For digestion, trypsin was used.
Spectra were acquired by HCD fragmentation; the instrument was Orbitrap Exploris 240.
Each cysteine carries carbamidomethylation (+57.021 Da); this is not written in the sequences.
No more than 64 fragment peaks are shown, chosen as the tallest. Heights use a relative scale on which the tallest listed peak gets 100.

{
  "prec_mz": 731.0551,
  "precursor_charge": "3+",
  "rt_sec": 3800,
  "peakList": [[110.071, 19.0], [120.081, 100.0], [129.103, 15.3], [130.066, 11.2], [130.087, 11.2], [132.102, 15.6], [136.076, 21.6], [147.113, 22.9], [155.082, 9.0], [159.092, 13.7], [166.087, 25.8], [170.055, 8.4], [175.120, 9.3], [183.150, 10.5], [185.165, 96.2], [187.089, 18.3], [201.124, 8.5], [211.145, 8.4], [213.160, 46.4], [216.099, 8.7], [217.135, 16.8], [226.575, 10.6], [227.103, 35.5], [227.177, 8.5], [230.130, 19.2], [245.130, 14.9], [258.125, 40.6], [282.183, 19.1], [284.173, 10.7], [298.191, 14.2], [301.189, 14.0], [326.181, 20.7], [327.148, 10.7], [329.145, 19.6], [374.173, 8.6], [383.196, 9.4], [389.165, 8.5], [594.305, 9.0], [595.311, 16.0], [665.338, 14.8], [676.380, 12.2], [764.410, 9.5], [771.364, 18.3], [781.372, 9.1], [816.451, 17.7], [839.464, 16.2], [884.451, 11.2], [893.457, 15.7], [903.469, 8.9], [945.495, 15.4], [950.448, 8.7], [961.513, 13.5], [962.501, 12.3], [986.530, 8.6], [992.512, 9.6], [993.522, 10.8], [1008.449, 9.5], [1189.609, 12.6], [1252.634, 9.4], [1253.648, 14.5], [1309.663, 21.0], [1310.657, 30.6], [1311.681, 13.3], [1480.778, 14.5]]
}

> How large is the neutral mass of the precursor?
2190.143 Da, from (m/z − 1.00728) × 3.

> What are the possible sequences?
1) VLSSPEVGIGPYVEVAFYHK (99%)

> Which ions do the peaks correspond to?
110.071,immonium H
120.081,immonium F
129.103,y1-H2O
130.087,y1-NH3
136.076,immonium Y
147.113,y1
155.082,internal-GP
185.165,a2
201.124,internal-LS
213.160,b2
227.103,internal-PE
282.183,b3-H2O
284.173,y2
383.196,internal-PEVG
594.305,y4
595.311,b6-H2O
665.338,y5
764.410,y6
893.457,y7
992.512,y8
993.522,y8+i
1252.634,y10
1309.663,y11
1310.657,y11+i